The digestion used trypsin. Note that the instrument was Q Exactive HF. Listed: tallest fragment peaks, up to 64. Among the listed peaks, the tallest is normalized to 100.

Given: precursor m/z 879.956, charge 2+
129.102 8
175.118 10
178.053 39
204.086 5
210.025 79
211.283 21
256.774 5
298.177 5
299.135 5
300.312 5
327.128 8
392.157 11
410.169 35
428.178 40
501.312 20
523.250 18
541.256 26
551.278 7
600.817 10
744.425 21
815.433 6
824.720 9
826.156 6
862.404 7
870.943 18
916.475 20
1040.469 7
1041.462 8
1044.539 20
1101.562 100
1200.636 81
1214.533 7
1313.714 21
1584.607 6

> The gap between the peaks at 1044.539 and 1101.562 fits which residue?
Gap of 57.023 observed, consistent with residue mass 57.021 for glycine (G).

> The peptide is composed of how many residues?
It contains 18 residues.

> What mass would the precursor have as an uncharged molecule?
1757.897 Da, where the mass equals 2 times (m/z − 1.00728).

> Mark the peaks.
{"175.12": "y1 +R", "501.31": "y5", "744.43": "y7 +KD", "916.48": "y9 +GD", "1044.54": "y11 +GA", "1101.56": "y12 +G", "551.28": "y12^2+", "1200.64": "y13 +V", "600.82": "y13^2+", "1313.71": "y14 +I", "815.43": "y17^2+ +NTT", "327.13": "b3-H2O", "428.18": "b4-H2O", "541.26": "b5-H2O", "870.94": "prec-H2O^2+"}

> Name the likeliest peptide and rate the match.
ENTTIVGGAGDKDAIAAR, 99%

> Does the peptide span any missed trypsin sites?
missed=1; after K12.

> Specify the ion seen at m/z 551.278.
The peak at m/z 551.278 comes from y12^2+, that is, the last 12 residues (GGAGDKDAIAAR), charge 2+.